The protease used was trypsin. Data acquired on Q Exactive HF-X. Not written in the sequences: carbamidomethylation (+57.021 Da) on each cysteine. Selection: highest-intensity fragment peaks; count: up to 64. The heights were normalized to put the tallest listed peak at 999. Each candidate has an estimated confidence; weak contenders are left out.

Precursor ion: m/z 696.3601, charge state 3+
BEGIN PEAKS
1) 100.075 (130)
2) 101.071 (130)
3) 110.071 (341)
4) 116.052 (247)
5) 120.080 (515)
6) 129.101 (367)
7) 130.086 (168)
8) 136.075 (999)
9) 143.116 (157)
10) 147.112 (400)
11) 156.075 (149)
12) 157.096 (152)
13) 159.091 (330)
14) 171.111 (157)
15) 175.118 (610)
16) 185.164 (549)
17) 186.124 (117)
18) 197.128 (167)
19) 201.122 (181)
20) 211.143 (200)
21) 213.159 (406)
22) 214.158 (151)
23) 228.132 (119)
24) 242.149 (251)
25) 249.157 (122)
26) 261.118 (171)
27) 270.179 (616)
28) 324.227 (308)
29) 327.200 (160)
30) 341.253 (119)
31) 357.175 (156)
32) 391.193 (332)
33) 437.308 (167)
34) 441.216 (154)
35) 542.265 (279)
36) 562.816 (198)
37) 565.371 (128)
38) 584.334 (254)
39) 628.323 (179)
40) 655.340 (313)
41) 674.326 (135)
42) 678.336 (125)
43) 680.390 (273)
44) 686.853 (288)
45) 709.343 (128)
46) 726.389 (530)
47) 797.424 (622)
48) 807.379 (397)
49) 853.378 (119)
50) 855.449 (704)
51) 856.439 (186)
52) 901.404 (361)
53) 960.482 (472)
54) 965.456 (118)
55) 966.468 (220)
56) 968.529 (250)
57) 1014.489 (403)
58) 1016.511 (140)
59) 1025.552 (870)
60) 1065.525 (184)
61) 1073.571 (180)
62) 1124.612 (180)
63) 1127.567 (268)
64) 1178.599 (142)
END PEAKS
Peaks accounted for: {"101.071": "immonium Q", "110.071": "immonium H", "129.101": "a2", "136.075": "immonium Y", "157.096": "b2", "175.118": "y1", "391.193": "internal GGYL", "441.216": "y3", "542.265": "y4", "655.340": "y5", "726.389": "y6", "797.424": "y7", "901.404": "b9", "960.482": "y8", "1014.489": "b10", "1073.571": "y9", "1127.567": "b11"}
Likeliest peptide: GVQHTTGGYLLYAALTHER (confidence 99%)
Modified residues: none; Molecular formula: C93H143N27O28; Calculated mass: 2086.0596 Da; Backbone bonds with an ion: 10 of 18; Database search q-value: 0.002; Residues whose order the peaks leave open: G1-V2, Q3-Y9, H17-E18